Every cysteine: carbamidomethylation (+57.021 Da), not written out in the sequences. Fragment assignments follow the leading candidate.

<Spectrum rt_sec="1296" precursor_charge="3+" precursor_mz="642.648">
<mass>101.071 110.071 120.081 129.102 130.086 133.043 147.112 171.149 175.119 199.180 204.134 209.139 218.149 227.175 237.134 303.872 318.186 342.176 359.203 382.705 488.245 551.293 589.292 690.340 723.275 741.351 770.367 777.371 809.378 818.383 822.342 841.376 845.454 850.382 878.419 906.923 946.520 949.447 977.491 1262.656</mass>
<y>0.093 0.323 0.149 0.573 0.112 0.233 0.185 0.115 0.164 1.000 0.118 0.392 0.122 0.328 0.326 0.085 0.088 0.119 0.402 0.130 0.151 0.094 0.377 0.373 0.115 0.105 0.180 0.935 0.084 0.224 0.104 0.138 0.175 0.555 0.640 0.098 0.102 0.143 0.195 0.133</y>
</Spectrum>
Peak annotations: y1 +R = 175.119 | y3 +PS = 359.203 | y4 +E = 488.245 | y5 +T = 589.292 | y6 +T = 690.340 | y7 +S = 777.371 | y8 +T = 878.419 | y9 +V = 977.491 | y14 2+ = 770.367 | y15 2+ +C = 850.382 | y16 2+ +L = 906.923 | b2 +LL = 227.175 | b8 = 949.447 | y3-NH3 = 342.176 | y15-CH4SO 2+ = 818.383 | y15-H2O 2+ = 841.376 | a2 = 199.180 | C(cam) immonium = 133.043
ID: LLCGKETM[Oxidation]VTSTTEPSR, 99%
Molecular formula: C78H136N22O30S2
Cleavages seen: 11 of 16
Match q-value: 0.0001
Protein: Glucosidase 2 subunit beta (PRKCSH, P14314)
Position in protein: 483-499
Measured neutral mass: 1924.922 Da
Order taken from the database: G4-M8, P15-S16

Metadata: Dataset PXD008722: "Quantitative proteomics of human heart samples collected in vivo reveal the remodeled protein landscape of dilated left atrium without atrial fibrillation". Biological source: Homo sapiens. Sample details: material: right atrium biopsy; clinical group: mitral valve regurgitation; fraction: 2. Peptides were produced with trypsin as the protease. Setup: Q Exactive, HCD.